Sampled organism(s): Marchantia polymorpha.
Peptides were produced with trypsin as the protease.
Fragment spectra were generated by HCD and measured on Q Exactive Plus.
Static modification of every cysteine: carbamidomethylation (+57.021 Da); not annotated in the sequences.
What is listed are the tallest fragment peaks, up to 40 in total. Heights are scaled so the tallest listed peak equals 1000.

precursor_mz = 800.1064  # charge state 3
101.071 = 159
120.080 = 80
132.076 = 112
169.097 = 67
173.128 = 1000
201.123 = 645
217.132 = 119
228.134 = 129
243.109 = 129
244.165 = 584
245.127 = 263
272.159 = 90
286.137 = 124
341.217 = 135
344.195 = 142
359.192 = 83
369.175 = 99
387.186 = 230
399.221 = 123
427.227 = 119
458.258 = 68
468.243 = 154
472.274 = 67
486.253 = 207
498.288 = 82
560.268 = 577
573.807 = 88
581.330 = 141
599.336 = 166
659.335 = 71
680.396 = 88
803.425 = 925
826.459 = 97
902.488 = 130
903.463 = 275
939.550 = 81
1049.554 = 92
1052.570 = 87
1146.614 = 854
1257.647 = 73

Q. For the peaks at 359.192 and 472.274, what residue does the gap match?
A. The interval measures 113.082 and matches leucine or isoleucine (L/I), residue mass 113.084.

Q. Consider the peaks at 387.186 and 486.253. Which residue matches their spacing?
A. Spacing 99.067 -> valine (V), residue mass 99.068.

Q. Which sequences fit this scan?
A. TVADVIVQLANQPFVPAYLDPK, 99%

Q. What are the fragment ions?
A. 101.071 = imm Q; 120.080 = imm F; 169.097 = int PA; 173.128 = a2; 201.123 = b2; 217.132 = int PF-CO; 228.134 = int VQ; 243.109 = int NQ; 244.165 = y2; 245.127 = int PF; 272.159 = b3; 286.137 = int VAD; 341.217 = int IVQ; 344.195 = int PFV; 359.192 = y3; 369.175 = b4-H2O; 387.186 = b4; 399.221 = int ADVI; 427.227 = int QLAN; 458.258 = a5; 468.243 = b5-H2O; 472.274 = y4; 486.253 = b5; 560.268 = int PAYLD; 573.807 = y10 2+; 581.330 = b6-H2O; 599.336 = b6; 680.396 = b7-H2O; 803.425 = y7; 826.459 = b8; 902.488 = y8; 939.550 = b9; 1049.554 = y9; 1146.614 = y10; 1257.647 = y11-NH3